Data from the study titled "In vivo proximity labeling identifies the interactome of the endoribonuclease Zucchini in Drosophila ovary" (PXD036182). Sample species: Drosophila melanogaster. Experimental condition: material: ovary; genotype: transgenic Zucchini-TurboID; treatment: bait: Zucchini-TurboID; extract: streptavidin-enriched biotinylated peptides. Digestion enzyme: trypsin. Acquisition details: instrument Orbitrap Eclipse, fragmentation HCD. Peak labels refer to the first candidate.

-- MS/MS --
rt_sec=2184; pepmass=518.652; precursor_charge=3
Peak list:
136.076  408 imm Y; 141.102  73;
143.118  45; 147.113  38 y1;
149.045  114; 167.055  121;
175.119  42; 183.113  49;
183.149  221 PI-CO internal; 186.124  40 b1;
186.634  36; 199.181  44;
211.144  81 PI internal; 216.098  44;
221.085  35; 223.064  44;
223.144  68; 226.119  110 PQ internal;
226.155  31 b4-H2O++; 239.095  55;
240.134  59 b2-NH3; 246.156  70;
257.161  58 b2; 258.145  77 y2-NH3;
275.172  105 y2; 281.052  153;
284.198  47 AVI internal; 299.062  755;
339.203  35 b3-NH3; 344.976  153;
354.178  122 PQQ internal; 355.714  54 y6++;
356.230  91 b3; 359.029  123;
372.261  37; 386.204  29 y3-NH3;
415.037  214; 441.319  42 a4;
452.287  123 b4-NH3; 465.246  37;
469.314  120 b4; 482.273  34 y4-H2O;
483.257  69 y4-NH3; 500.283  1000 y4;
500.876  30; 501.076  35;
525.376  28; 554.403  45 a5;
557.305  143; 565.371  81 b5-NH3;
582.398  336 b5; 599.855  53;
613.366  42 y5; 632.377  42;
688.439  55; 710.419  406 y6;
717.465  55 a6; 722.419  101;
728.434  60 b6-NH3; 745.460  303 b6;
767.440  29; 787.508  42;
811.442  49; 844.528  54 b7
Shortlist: {"(cam)-KAVIIYVPIPQQK": "moderate, 75%", "K(cam)AVIIYVPIPQQK": "very low, 15%"}
These differ only in where the modification sits.